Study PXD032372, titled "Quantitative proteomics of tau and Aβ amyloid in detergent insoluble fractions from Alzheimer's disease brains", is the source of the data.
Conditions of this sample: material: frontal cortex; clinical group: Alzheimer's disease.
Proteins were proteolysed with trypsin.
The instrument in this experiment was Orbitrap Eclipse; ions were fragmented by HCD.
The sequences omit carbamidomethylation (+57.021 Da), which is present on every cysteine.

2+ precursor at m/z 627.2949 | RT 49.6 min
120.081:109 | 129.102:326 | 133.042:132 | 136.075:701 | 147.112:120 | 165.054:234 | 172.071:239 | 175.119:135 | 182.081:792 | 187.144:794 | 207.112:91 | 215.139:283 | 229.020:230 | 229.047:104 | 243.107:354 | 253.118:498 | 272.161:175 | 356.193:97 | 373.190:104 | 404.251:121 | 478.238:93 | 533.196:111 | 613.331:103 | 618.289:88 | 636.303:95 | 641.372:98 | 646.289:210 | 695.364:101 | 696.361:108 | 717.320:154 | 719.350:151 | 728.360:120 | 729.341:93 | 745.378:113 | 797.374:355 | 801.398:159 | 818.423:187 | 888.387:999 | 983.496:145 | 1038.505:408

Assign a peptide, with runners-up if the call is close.
GNALKEDCIAY
Posterior probability: 0.99

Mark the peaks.
182.08 (y1), 253.12 (y2), 172.07 (b2), 243.11 (b3), 356.19 (b4), 613.33 (b6), 728.36 (b7), 888.39 (b8), 618.29 (precursor-H2O^2), 133.04 (C(cam) immonium), 136.08 (Y immonium)